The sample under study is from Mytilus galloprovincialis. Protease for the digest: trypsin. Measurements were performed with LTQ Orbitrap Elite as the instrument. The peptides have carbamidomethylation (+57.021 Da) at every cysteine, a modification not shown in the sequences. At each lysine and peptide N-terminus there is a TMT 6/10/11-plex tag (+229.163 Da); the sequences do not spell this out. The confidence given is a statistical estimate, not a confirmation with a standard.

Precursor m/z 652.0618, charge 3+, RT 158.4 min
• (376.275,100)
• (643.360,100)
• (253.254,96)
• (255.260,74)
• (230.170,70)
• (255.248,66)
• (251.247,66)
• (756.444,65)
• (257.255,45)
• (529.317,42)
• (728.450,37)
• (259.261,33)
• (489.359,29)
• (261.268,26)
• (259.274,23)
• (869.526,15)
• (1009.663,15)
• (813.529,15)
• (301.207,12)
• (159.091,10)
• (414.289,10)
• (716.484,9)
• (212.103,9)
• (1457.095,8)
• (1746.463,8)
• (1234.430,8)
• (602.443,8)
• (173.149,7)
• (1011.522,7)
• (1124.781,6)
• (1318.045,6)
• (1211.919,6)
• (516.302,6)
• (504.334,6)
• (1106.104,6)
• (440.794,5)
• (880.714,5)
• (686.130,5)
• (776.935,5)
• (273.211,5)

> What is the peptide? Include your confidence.
ALDNLIQSGPNLLK
Estimated probability: 0.99

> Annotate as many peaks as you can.
230.170 -> intact tag | 273.211 -> a1 | 301.207 -> b1 | 376.275 -> y1 | 414.289 -> b2 | 489.359 -> y2 | 529.317 -> b3 | 602.443 -> y3 | 643.360 -> b4 | 716.484 -> y4 | 728.450 -> a5 | 756.444 -> b5 | 869.526 -> b6